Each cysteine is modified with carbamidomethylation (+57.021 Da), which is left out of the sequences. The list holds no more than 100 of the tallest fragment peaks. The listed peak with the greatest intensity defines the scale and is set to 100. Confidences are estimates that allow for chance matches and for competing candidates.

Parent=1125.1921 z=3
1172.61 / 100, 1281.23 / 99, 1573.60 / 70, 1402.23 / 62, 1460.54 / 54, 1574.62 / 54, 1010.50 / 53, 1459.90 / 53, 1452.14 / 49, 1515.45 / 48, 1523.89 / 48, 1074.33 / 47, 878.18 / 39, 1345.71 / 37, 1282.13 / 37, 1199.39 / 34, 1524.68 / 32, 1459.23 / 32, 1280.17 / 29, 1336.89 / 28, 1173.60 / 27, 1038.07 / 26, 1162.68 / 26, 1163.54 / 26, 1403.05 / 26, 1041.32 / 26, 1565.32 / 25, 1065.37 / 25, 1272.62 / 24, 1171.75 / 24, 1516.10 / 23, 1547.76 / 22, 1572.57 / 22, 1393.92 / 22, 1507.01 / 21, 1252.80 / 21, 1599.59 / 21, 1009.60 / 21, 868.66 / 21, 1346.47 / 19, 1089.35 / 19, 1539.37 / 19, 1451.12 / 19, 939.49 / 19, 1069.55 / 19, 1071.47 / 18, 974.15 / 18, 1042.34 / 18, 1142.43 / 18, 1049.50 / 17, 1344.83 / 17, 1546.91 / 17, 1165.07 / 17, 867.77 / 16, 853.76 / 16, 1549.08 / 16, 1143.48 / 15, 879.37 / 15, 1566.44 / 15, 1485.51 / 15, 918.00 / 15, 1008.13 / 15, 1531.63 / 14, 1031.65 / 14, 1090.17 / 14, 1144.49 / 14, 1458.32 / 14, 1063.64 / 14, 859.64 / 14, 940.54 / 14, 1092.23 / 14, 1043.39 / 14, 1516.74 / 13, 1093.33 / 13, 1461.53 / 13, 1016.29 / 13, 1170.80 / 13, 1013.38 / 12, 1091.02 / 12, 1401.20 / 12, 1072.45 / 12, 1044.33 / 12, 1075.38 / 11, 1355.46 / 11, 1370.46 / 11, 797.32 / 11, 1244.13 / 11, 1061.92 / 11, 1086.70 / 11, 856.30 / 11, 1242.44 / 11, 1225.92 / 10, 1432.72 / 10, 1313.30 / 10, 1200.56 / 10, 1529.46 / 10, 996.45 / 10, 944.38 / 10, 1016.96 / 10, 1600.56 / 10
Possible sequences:
1) VQVQDNEGCPVEALVK[Label:13C(6)15N(2)]DNGNGTYSCSYVPR[Label:13C(6)15N(4)] (prob. 99%)
Chemical formula: C128[13C]12H219N35[15N]6O51S2 | Calculated monoisotopic mass: 3372.5470 Da | Mass error: +2.2 ppm | Explained intensity: 31% | Bond coverage: 17 of 29 | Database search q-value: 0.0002 | Measured neutral mass: 3372.554 Da
Assigned peaks: 868.66 -> y_15++ | 878.18 -> y_7 | 879.37 -> y_7 isotope | 918.00 -> y_16++ | 1041.32 -> y_8 | 1042.34 -> y_8 isotope | 1074.33 -> y_19++ | 1142.43 -> y_9 | 1143.48 -> y_9 isotope | 1172.61 -> y_21++ | 1199.39 -> y_10 | 1200.56 -> y_10 isotope | 1252.80 -> y_22++ | 1281.23 -> y_23++ | 1345.71 -> y_24++ | 1355.46 -> b_12 | 1370.46 -> y_12 | 1460.54 -> y_26++ | 1546.91 -> b_28++ | 1573.60 -> y_28++ | 1599.59 -> y_14 | 1600.56 -> y_14 isotope

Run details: The sample analysed here came from Homo sapiens. The sample: strain: RPE-1; material: cell lysate; extract: GFP nanotrap immunoprecipitation; silac channels: GFP (light), GFP-SNX3 (medium), GFP-SNX12 (heavy). The proteins underwent trypsin digestion. How were the spectra acquired? On LTQ Orbitrap Velos, using CID. Fragment tolerance: 0.5 m/z.